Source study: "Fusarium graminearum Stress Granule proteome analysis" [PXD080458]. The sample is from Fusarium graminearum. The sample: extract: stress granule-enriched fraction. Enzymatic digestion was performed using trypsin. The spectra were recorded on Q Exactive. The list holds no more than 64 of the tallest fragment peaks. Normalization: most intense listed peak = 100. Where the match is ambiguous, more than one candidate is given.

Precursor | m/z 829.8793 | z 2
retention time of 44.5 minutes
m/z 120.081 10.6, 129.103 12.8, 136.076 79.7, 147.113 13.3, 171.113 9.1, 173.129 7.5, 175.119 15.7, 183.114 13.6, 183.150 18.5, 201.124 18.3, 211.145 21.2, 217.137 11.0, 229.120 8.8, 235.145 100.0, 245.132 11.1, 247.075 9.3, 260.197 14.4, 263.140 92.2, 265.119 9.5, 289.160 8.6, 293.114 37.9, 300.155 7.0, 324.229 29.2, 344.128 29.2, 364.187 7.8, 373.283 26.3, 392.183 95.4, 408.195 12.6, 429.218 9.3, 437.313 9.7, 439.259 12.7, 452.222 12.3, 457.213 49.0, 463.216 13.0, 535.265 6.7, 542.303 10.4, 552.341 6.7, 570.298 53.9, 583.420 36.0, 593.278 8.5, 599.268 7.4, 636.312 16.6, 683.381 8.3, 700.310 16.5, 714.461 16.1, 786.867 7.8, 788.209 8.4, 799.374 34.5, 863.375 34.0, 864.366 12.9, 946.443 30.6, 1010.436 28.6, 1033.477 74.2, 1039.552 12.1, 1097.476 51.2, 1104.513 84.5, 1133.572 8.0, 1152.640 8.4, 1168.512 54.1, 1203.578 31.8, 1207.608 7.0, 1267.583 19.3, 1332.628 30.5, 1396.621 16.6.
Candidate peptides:
1. VYEVASFYTM[Oxidation]YNR | 99%
Mass error: -0.4 ppm; Intensity explained: 67%; Protein: NADH-ubiquinone oxidoreductase 24 kDa subunit, mitochondrial (FUG_LOCUS35063, A0A4U9EL48); Species: Gibberella zeae; Observed mass: 1657.744 Da; Order not fixed by the main ion series: V1-Y2
Fragment assignments: 120.081 -> imm(F), 136.076 -> imm(Y), 171.113 -> int(VA), 175.119 -> y1, 201.124 -> int(EV-CO), 229.120 -> int(EV), 235.145 -> a2, 245.132 -> b2-H2O, 263.140 -> b2, 265.119 -> int(YT), 289.160 -> y2, 293.114 -> int(YE), 300.155 -> int(EVA), 364.187 -> a3, 392.183 -> b3, 452.222 -> y3, 535.265 -> y4-CH4SO, 599.268 -> y4, 636.312 -> y5-CH4SO, 700.310 -> y5, 799.374 -> y6-CH4SO, 863.375 -> y6, 946.443 -> y7-CH4SO, 1010.436 -> y7, 1033.477 -> y8-CH4SO, 1097.476 -> y8, 1104.513 -> y9-CH4SO, 1168.512 -> y9, 1203.578 -> y10-CH4SO, 1267.583 -> y10, 1332.628 -> y11-CH4SO, 1396.621 -> y11